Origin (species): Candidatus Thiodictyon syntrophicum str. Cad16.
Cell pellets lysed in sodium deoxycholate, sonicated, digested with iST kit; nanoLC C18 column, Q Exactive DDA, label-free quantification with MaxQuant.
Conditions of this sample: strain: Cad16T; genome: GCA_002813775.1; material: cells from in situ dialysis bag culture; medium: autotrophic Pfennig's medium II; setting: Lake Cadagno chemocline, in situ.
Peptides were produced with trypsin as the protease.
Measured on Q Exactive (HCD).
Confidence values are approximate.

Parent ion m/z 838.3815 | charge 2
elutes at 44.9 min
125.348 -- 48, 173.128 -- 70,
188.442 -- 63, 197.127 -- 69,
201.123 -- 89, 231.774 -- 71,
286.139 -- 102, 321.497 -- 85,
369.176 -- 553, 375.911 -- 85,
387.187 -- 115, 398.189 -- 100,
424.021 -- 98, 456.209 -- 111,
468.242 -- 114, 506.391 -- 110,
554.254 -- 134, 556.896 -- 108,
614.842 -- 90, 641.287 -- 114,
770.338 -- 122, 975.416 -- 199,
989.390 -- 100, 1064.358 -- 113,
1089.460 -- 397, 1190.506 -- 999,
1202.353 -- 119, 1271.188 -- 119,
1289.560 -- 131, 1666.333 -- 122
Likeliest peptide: GDLTVTNGNYSYTDR
Match confidence: secure, 99%
Modifications: none | Chemical formula: C70H106N20O28 | Precursor mass error: -0.1 ppm | Cleavages seen: 7 of 14 | From protein: Outer membrane protein beta-barrel domain-containing protein (THSYN_04135, A0A2K8U4A3) | Organism: Candidatus Thiodictyon | Order taken from the database: G1-L3, G8-Y10, Y12-R15
Fragment matches:
125.348 -- 48 [?], 173.128 -- 70 [internal TV-CO],
188.442 -- 63 [?], 197.127 -- 69 [?],
201.123 -- 89 [internal TV], 231.774 -- 71 [?],
286.139 -- 102 [b3], 321.497 -- 85 [?],
369.176 -- 553 [b4-H2O], 375.911 -- 85 [?],
387.187 -- 115 [b4], 398.189 -- 100 [?],
424.021 -- 98 [?], 456.209 -- 111 [?],
468.242 -- 114 [b5-H2O], 506.391 -- 110 [?],
554.254 -- 134 [y4], 556.896 -- 108 [?],
614.842 -- 90 [?], 641.287 -- 114 [y5],
770.338 -- 122 [?], 975.416 -- 199 [y8],
989.390 -- 100 [?], 1064.358 -- 113 [?],
1089.460 -- 397 [y9], 1190.506 -- 999 [y10],
1202.353 -- 119 [?], 1271.188 -- 119 [?],
1289.560 -- 131 [y11], 1666.333 -- 122 [?]